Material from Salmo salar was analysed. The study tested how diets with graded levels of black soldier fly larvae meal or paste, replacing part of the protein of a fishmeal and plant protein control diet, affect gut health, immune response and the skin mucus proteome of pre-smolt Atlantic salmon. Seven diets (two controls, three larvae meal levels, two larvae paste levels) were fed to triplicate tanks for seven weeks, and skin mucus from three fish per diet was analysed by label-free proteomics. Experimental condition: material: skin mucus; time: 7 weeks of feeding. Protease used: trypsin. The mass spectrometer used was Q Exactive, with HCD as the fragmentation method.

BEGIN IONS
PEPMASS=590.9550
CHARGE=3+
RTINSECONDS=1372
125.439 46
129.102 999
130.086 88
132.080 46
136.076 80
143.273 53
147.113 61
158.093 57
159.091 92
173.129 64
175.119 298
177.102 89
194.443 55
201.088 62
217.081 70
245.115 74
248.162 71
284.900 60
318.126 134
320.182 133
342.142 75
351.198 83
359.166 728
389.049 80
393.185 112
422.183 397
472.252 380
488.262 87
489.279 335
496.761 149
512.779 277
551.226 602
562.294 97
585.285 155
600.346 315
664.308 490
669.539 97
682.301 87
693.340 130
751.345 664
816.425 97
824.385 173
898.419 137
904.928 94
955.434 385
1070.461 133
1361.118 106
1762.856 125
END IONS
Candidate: RSDLKTDGFSIESC(+57.02)R, 99%
Modifications: carbamidomethylation on C14
Chemical formula: C72H119N23O27S
Calculated mass: 1769.8366 Da
Bond coverage: 11 of 14
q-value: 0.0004
From protein: Calpain small subunit 1 (CPNS1, B5X856)
Measured neutral mass: 1769.843 Da
Residues whose order the peaks leave open: R1-D3, S13-C14
Annotated peaks: 175.12 = y1, 422.18 = y3, 551.23 = y4, 664.31 = y5, 751.35 = y6, 898.42 = y7, 955.43 = y8, 1070.46 = y9, 359.17 = b3, 472.25 = b4, 600.35 = b5, 351.20 = b6 2+, 816.43 = b7, 158.09 = y1-NH3, 318.13 = y2-NH3, 342.14 = b3-NH3, 585.29 = p-NH3 3+, 217.08 = int(TD)